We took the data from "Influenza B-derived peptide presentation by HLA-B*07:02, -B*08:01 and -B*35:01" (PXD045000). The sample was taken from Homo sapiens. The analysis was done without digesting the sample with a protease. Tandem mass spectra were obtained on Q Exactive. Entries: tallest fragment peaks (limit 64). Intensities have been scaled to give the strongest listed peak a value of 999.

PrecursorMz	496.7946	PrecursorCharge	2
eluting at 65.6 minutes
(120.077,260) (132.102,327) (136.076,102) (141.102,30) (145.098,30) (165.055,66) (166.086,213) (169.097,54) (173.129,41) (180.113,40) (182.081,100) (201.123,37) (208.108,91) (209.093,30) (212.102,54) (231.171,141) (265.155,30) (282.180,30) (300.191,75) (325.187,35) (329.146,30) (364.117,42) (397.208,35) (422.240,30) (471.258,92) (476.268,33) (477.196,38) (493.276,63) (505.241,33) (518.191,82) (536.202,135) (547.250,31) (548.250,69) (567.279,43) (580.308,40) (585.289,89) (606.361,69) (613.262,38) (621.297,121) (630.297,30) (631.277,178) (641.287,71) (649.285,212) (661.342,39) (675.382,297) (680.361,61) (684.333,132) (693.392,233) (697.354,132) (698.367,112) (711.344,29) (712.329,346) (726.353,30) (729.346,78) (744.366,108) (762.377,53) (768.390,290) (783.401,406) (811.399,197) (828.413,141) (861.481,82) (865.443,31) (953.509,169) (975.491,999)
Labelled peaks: 132.102 [y1 +L], 300.191 [y3 +PA], 325.187 [b3 +LPN], 422.240 [b4 +P], 606.361 [b6 +LA], 693.392 [b7 +S], 861.481 [b9 +PA], 282.180 [y3-H2O], 675.382 [b7-H2O]
Candidates, best first:
  LPNPLASPAL, 99%
Modified residues: none; Chemical formula: C46H77N11O13; Bonds covered: 5 of 9; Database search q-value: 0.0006; Protein match: E3 ubiquitin-protein ligase RNF220 (RNF220, Q5VTB9); Protein positions: 16-25; Order not fixed by the main ion series: L1-N3, L5-A6, P8-A9